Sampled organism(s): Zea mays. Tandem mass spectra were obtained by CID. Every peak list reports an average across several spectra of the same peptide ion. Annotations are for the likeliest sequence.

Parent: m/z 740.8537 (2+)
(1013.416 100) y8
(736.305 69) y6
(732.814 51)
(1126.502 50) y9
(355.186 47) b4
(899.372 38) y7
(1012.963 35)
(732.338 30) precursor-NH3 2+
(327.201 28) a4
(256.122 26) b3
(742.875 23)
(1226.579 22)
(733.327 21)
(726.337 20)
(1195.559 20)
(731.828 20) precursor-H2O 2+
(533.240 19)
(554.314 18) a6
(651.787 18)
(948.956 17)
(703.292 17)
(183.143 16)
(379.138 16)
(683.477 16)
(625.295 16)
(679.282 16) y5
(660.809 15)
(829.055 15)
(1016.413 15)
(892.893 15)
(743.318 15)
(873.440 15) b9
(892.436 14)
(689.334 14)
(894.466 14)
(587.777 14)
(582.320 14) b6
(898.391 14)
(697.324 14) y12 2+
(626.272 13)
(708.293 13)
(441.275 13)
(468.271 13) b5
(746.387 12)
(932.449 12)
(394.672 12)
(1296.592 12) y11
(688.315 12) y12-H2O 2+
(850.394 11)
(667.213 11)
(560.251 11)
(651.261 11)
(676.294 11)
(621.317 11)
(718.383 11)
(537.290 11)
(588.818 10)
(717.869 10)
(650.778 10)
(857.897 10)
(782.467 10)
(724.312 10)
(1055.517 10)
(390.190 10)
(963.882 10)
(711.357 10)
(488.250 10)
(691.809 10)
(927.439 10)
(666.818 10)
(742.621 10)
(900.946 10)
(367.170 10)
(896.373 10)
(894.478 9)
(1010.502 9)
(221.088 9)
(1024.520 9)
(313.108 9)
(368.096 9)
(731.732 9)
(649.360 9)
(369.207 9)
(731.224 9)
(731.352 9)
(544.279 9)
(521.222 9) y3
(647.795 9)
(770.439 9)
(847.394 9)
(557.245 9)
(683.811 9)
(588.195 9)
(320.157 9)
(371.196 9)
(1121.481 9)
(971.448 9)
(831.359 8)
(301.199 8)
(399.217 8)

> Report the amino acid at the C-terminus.
Arginine (R).

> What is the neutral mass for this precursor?
Taking the proton mass 1.00728 off the m/z and then multiplying by 2 gives 1479.693 Da.

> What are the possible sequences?
SPAVINYGASWC[Carbamidomethyl]R (0.99)